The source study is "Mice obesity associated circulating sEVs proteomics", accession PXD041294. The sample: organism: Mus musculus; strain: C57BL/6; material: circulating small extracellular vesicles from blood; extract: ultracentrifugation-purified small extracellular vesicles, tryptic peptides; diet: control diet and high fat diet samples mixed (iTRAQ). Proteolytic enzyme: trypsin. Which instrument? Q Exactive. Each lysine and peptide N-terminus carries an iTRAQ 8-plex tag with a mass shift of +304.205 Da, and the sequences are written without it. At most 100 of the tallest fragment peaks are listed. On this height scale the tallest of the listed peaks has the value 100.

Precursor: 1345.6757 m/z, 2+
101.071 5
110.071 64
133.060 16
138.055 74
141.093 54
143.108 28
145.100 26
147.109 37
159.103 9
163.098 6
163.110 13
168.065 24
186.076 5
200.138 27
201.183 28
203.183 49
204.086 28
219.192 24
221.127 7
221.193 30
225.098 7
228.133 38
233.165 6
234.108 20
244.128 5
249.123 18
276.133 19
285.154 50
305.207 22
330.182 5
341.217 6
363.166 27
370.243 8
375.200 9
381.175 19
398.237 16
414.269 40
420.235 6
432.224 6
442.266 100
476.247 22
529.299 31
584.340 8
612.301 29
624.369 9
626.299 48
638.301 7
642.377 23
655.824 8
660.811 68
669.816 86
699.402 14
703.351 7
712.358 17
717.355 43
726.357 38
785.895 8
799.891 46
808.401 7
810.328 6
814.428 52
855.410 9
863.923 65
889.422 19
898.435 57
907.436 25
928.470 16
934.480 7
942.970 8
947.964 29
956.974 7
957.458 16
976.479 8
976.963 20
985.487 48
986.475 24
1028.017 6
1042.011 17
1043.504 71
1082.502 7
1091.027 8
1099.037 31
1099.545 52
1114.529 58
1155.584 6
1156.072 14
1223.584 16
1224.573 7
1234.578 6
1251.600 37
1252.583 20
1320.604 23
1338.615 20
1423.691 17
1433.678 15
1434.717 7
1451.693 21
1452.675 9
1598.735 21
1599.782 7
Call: HSLGDNDAHSIFQSVGINIFTN
Estimated probability: 0.99
Could also be: nothing close
Mods: only the fixed ones
Formula: C111[13C]7H180N33[15N]O38
Calculated monoisotopic mass: 2689.3403 Da
Precursor mass error: -1.3 ppm
Explained intensity: 59%
Bonds covered: 21 of 21
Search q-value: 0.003
Observed mass: 2689.337 Da
Peptide ends: one end was not made by the enzyme
Order not shown by the fragments: none
Peak labels: 133.060: y(1)+ | 234.108: y(2)+ | 381.175: y(3)+ | 442.266: b(1)+ | 529.299: b(2)+ | 642.377: b(3)+ | 699.402: b(4)+ | 814.428: b(5)+ | 928.470: b(6)+ | 1043.504: b(7)+ | 1114.529: b(8)+ | 1251.600: b(9)+ | 1338.615: b(10)+ | 1451.693: b(11)+ | 726.357: b(11)++ | 799.891: b(12)++ | 863.923: b(13)++ | 907.436: b(14)++ | 956.974: b(15)++ | 985.487: b(16)++ | 1042.011: b(17)++ | 1099.037: b(18)++ | 1155.584: b(19)++ | 363.166: y(3)-H2O+ | 476.247: y(4)-H2O+ | 624.369: b(3)-H2O+ | 1234.578: b(9)-NH3+ | 1320.604: b(10)-H2O+ | 1433.678: b(11)-H2O+ | 1434.717: b(11)-NH3+ | 717.355: b(11)-H2O++ | 855.410: b(13)-NH3++ | 898.435: b(14)-H2O++ | 947.964: b(15)-H2O++ | 976.479: b(16)-H2O++ | 976.963: b(16)-NH3++ | 414.269: a(1)+ | 200.138: int(IN-CO) | 221.127: int(FT-CO) | 225.098: int(HS) | 228.133: int(IN) | 244.128: int(SVG) | 249.123: int(FT) | 276.133: int(FQ) | 285.154: int(GIN) | 341.217: int(INI) | 375.200: int(NIF) | 398.237: int(GINI) | 101.071: imm(Q) | 110.071: imm(H) | 1099.545: b(18)++ isotope